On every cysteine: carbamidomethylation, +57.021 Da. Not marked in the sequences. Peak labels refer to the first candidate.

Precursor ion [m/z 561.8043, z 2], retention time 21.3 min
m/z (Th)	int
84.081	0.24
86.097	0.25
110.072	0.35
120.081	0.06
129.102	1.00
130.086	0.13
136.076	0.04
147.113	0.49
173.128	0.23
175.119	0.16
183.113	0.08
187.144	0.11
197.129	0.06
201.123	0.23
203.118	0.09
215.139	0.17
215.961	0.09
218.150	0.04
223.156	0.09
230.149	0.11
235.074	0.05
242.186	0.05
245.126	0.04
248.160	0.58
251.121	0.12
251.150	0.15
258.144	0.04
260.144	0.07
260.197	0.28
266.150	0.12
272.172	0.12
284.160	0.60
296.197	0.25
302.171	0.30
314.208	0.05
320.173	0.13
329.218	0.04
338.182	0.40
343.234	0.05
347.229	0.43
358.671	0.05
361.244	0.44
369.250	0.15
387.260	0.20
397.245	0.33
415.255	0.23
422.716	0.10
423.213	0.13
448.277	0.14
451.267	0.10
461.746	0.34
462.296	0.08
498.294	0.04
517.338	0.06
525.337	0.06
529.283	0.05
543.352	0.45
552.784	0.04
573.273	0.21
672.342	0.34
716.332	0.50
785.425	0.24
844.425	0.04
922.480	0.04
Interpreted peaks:
mz,ion
338.182,b3
110.072,immonium H
672.342,y6
461.746,y8++
86.097,immonium L/I
785.425,y7
173.128,a2
201.123,b2
573.273,y5
175.119,y1
320.173,b3-H2O
451.267,b4
183.113,b2-H2O
245.126,y2-NH3
922.480,y8
Hits:
* SLHLVSSHSR | 99%
Mods: none | Precursor mass error: -0.1 ppm | Cleavages seen: 5 of 9 | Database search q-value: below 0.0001 | Source protein: Tubulin-specific chaperone D (Tbcd, Q8BYA0) | Protein positions: 715-724 | Species: Mus musculus | Observed mass: 1121.594 Da | Stretches of unproven order: S1-L2, S6-S9

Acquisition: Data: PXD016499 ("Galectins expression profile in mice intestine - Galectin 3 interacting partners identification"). Species: Mus musculus. The sample: strain: C57BL/6; material: jejunum enterocytes. Digested with trypsin. How were the ions fragmented? By HCD.